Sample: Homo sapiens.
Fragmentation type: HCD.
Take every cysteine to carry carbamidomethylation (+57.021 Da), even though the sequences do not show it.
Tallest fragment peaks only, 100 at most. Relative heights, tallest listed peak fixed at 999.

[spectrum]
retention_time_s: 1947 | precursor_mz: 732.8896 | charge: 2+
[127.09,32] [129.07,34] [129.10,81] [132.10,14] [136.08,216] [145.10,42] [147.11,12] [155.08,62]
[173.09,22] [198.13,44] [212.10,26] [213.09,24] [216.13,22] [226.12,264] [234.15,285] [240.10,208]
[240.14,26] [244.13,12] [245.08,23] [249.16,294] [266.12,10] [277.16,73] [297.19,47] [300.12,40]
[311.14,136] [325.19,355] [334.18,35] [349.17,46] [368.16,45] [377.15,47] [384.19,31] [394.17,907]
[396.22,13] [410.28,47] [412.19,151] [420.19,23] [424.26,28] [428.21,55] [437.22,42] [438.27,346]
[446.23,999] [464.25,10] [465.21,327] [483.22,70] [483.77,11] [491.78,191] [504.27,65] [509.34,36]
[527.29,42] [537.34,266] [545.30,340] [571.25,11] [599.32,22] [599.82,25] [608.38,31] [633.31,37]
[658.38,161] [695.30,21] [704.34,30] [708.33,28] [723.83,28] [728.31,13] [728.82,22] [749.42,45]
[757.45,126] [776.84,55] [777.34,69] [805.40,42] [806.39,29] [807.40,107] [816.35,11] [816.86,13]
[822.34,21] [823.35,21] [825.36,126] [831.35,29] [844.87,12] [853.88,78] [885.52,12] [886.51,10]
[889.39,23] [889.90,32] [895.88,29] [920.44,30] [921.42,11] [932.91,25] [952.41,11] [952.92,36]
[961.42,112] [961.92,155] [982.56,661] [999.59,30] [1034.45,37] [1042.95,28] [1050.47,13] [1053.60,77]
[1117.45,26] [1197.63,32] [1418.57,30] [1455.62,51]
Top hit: (pyro)-QQATAPQVIVPDSK
Match confidence: 0.99
Other possibilities: none found
Mods: cyclisation to pyroglutamate on the N-terminus
Formula: C64H105N17O22
Explained intensity: 70%
Bond coverage: 11 of 13
Measured neutral mass: 1463.765 Da
Peak annotations: 129.10 -> y(1)-H2O | 145.10 -> AT-CO internal | 147.11 -> y(1) | 155.08 -> AT-H2O internal | 173.09 -> AT internal | 198.13 -> PQ-CO internal | 212.10 -> a(2) | 213.09 -> PD internal | 216.13 -> y(2)-H2O | 226.12 -> PQ internal | 234.15 -> y(2) | 240.10 -> b(2) | 244.13 -> ATA internal | 300.12 -> PDS internal | 311.14 -> b(3) | 325.19 -> PQV internal | 349.17 -> y(3) | 384.19 -> a(4) | 394.17 -> b(4)-H2O | 396.22 -> APQV internal | 412.19 -> b(4) | 428.21 -> y(4)-H2O | 438.27 -> PQVI internal | 446.23 -> y(4) | 465.21 -> b(5)-H2O | 491.78 -> y(9) 2+ | 537.34 -> PQVIV internal | 545.30 -> y(5) | 658.38 -> y(6) | 708.33 -> b(7) | 757.45 -> y(7) | 807.40 -> b(8) | 982.56 -> y(9) | 1053.60 -> y(10)